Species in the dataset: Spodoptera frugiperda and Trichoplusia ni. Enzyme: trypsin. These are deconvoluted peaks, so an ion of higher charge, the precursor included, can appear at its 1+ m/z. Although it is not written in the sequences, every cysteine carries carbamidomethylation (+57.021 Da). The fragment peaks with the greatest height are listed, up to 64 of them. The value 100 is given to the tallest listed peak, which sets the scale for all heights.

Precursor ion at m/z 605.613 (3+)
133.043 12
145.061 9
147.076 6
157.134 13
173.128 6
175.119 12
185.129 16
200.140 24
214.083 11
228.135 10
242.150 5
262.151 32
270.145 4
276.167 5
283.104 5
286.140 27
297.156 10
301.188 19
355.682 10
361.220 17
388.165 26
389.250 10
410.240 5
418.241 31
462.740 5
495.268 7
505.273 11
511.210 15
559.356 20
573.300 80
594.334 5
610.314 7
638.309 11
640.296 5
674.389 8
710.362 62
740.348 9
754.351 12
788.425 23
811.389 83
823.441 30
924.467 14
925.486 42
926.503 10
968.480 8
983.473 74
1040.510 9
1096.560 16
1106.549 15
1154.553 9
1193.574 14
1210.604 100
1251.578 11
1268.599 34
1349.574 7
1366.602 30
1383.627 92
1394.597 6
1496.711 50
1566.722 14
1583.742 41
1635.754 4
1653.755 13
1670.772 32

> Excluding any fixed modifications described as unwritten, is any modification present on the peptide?
No, there is none to report.

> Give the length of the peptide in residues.
It contains 17 residues.

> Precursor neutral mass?
It comes to 1813.817 Da, via (m/z − 1.00728) × 3.

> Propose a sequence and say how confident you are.
GSSSLDNNDHNDGLLTR - 99%

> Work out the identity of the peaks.
b_2 = 145.061, y_1 = 175.119, b_3-H2O = 214.083, y_2 = 276.167, DGL internal = 286.140, y_3 = 389.250, y_5 = 559.356, y_6 = 674.389, y_13-NH3 2+ = 740.348, y_7 = 788.425, y_8 = 925.486, y_9 = 1040.510, y_10 = 1154.553, y_11-NH3 = 1251.578, y_11 = 1268.599, y_12-NH3 = 1366.602, y_12 = 1383.627, y_13 = 1496.711, y_14-NH3 = 1566.722, y_14 = 1583.742, y_15-NH3 = 1653.755, y_15 = 1670.772

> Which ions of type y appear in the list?
y1, y2, y3, y5, y6, y7, y8, y9, y10, y11, y12, y13, y14 and y15.

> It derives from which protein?
Cullin-2 (LOC113502276, A0A7E5WGP3, Trichoplusia ni), residues 79 to 95.